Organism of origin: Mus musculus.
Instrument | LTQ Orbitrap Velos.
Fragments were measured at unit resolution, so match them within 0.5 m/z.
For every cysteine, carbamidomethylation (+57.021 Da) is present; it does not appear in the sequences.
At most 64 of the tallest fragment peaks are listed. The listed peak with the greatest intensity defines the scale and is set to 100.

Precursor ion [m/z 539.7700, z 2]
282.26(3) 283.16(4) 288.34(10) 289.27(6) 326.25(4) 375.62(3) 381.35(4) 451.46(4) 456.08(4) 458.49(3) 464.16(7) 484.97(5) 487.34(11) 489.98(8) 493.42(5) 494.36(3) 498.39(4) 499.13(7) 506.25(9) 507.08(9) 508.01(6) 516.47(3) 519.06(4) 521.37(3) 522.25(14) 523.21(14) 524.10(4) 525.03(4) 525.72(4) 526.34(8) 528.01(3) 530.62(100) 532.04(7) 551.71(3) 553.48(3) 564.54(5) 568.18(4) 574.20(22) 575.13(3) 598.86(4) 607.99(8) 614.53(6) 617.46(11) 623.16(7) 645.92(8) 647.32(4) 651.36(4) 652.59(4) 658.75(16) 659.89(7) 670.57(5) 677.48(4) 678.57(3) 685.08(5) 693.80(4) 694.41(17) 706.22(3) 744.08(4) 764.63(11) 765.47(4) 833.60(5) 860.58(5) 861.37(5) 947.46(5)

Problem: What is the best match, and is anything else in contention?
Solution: FS(ph)LSLLYR
P(correct): 95%

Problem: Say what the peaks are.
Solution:
530.62,precursor-H2O 2+
651.36,y5
764.63,y6
765.47,y6 iso1
833.60,y7-H3PO4

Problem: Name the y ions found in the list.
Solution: y5 and y6.

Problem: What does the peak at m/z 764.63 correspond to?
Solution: The ion y6 gives the peak at m/z 764.63; it corresponds to the last 6 residues (LSLLYR), charge 1+.

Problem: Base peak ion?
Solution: Identity of m/z 530.62: precursor-H2O 2+ - the whole peptide after loss of water.